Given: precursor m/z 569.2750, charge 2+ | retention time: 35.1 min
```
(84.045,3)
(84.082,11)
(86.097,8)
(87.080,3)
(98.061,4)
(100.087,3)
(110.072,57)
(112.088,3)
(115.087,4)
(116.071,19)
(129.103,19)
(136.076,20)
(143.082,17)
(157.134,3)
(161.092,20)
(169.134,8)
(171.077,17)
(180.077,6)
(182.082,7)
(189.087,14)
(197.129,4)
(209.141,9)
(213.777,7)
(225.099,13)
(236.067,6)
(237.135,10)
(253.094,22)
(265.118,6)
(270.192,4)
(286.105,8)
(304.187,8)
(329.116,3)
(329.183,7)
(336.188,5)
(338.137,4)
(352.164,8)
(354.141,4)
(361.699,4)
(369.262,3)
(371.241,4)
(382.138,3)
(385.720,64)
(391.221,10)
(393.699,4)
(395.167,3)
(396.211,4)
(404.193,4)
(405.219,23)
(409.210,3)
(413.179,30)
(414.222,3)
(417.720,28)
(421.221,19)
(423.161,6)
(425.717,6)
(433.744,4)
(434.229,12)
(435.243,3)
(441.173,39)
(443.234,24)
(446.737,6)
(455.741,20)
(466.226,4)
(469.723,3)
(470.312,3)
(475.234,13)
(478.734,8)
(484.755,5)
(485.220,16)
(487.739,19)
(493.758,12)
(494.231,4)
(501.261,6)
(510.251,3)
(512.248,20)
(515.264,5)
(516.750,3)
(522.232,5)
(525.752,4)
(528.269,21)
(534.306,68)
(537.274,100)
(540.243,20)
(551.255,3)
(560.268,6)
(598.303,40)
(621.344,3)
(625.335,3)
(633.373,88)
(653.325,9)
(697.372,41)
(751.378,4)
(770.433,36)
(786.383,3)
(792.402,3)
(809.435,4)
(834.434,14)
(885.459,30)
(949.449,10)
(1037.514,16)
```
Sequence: STDHVIRM(ox)Y
Confidence in the match: 99%
Modified residues: oxidation on M8
Molecular formula: C48H76N14O16S
Calculated mass: 1136.5284 Da
Precursor error: +6.2 ppm
Intensity explained: 72%
Cleavages seen: 8 of 8
Protein match: Bromodomain and WD repeat-containing protein 1 (BRWD1, Q9NSI6)
Protein's organism: Homo sapiens
Stretches of unproven order: none
Peak annotations: imm. L/I = 86.097, imm. H = 110.072, imm. R-NH3 = 112.088, imm. Y = 136.076, a2 = 161.092, b2-H2O = 171.077, y1 = 182.082, b2 = 189.087, y2-CH4SO = 265.118, b3-H2O = 286.105, y2 = 329.116, int(DHV) = 352.164, int(TDH) = 354.141, int(VIR) = 369.262, y6-CH4SO++ = 385.720, b7-H2O++ = 396.211, b7++ = 405.219, y6-NH3++ = 409.210, a4 = 413.179, y6++ = 417.720, y3-CH4SO = 421.221, b4-H2O = 423.161, b4 = 441.173, y7-CH4SO++ = 443.234, y7-H2O++ = 466.226, y7++ = 475.234, b8++ = 478.734, y3 = 485.220, y8-CH4SO++ = 493.758, a5 = 512.248, y8-H2O++ = 516.750, b5-H2O = 522.232, y8++ = 525.752, y4-CH4SO = 534.306, prec-CH4SO++ = 537.274, b5 = 540.243, prec-H2O++ = 560.268, y4 = 598.303, a6 = 625.335, y5-CH4SO = 633.373, b6 = 653.325, y5 = 697.372, y6-CH4SO = 770.433, b7-NH3 = 792.402, b7 = 809.435, y6 = 834.434, y7-CH4SO = 885.459, y7 = 949.449

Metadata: The sample was taken from Homo sapiens. Sample details: extract: MHC class I immunoprecipitated peptides. Protease treatment was omitted before the peptides were measured. The experiment used orbitrap as its mass spectrometer.